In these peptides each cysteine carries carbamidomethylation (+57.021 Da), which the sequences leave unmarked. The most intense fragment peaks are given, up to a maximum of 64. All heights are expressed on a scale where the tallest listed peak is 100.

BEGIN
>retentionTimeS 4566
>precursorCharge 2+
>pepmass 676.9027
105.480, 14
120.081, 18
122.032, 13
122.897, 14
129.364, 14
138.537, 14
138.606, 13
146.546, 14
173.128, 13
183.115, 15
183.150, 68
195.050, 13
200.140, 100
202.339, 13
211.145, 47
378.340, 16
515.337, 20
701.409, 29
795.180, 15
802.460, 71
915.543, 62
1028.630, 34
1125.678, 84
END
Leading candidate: NLPIITWLLNR (0.99)
Modified residues: none
Elemental formula: C64H105N17O15
Theoretical neutral mass: 1351.7976 Da
Precursor error: -5.0 ppm
Share of listed intensity explained: 72%
Cleavages seen: 6 of 10
Source protein: Dolichol-phosphate mannosyltransferase subunit 1 (FUG_LOCUS133215, A0A2H3GEA3)
Organism: Gibberella zeae
Observed mass: 1351.791 Da
Order not fixed by the main ion series: N1-L2, L8-R11
Explained peaks: a2 (200.140), y9 (1125.678), y6 (802.460), internal-LP-CO (183.150), y7 (915.543), internal-LP (211.145), y8 (1028.630), y5 (701.409), y4 (515.337)

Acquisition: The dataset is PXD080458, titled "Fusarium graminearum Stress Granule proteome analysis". Source organism: Fusarium graminearum. Proteolysis: trypsin. The measurements were made on Q Exactive.